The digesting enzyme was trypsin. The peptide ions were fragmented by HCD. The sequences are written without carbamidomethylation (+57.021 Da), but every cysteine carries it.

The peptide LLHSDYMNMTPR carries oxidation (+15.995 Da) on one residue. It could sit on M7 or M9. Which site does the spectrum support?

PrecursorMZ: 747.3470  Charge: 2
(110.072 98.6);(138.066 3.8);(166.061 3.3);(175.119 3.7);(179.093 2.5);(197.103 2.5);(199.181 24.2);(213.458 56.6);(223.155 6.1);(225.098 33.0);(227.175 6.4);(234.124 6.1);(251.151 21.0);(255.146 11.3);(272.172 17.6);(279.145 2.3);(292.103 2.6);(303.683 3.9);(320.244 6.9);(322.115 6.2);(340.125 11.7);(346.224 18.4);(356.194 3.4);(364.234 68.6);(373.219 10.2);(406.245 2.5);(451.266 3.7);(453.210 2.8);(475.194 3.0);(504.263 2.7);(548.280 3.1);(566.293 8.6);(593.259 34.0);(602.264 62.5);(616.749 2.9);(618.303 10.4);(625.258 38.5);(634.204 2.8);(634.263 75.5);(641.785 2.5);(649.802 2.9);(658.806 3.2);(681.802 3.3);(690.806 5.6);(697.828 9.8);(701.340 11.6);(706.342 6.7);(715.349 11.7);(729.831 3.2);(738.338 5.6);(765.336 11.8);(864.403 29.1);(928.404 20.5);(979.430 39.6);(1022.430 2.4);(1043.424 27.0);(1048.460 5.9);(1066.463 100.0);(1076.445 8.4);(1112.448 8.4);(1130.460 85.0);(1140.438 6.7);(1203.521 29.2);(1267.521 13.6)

The modification resides on M7; written in full, LLHSDYM[+15.9949]NMTPR. Ion evidence (y4 at 504.263 and y5 at 618.303) fits M7, not M9.

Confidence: confident, 99%
Fragment ions: 110.072 H immonium; 175.119 y1; 197.103 internal HS-CO; 199.181 a2; 223.155 internal LH-CO; 225.098 internal HS; 227.175 b2; 251.151 internal LH; 255.146 y2-NH3; 272.172 y2; 322.115 internal HSD-H2O; 340.125 internal HSD; 346.224 b3-H2O; 356.194 y3-NH3; 364.234 b3; 373.219 y3; 451.266 b4; 453.210 internal LHSD; 504.263 y4; 548.280 b5-H2O; 566.293 b5; 602.264 y10-CH4SO²⁺; 618.303 y5; 625.258 y10-H2O²⁺; 634.263 y10²⁺; 658.806 y11-CH4SO²⁺; 681.802 y11-H2O²⁺; 690.806 y11²⁺; 701.340 y6-CH4SO; 715.349 precursor-CH4SO²⁺; 738.338 precursor-H2O²⁺; 765.336 y6; 864.403 y7-CH4SO; 928.404 y7; 979.430 y8-CH4SO; 1043.424 y8; 1066.463 y9-CH4SO; 1112.448 y9-H2O; 1130.460 y9; 1203.521 y10-CH4SO; 1267.521 y10